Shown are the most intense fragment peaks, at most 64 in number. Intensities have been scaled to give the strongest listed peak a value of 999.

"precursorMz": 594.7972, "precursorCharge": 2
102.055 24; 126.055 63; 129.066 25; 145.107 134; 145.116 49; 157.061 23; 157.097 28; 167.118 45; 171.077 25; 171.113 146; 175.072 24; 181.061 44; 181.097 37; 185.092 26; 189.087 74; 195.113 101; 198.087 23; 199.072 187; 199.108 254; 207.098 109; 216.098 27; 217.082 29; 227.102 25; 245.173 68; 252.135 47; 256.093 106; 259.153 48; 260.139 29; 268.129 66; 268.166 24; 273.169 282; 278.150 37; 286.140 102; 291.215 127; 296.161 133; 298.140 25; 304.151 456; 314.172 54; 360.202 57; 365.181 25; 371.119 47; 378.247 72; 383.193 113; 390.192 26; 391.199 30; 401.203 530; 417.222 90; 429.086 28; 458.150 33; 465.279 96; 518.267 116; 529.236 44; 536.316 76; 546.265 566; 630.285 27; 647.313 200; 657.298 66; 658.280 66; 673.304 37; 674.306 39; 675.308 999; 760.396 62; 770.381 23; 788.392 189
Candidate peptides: {"[iTRAQ4plex]-QSGEELPPTS": "confident"}
Mods: an iTRAQ 4-plex tag on the N-terminus | Chemical formula: C47[13C]3H81N12[15N]O20 | Theoretical neutral mass: 1187.5792 Da | Precursor mass error: +0.6 ppm | Share of listed intensity explained: 74% | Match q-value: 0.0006 | Protein: Sperm-associated antigen 7 (SPAG7, O75391) | Residues the ladder does not order: T9-S10
Fragment matches: 675.308 = b5; 546.265 = b4; 401.203 = y4; 304.151 = y3; 273.169 = b1; 199.108 = int PT; 647.313 = a5; 788.392 = b6; 171.113 = int PT-CO; 296.161 = int PPT; 518.267 = a4; 383.193 = y4-H2O; 207.098 = y2; 286.140 = y3-H2O; 195.113 = int PP; 417.222 = b3; 189.087 = y2-H2O; 245.173 = a1; 657.298 = b5-H2O; 658.280 = b5-NH3; 760.396 = a6; 360.202 = b2; 167.118 = int PP-CO; 529.236 = b4-NH3; 181.097 = int PT-H2O; 278.150 = int PPT-H2O; 102.055 = immonium E; 770.381 = b6-H2O

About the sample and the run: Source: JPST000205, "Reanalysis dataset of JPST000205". Sample origin: Homo sapiens. Experimental condition: strain: HCT116; material: cells; health: colorectal cancer; itraq mix: metastatic clone (116, 117) vs non-metastatic parent clone (114, 115). Proteins were digested with trypsin. Instrument of acquisition: LTQ Orbitrap Velos.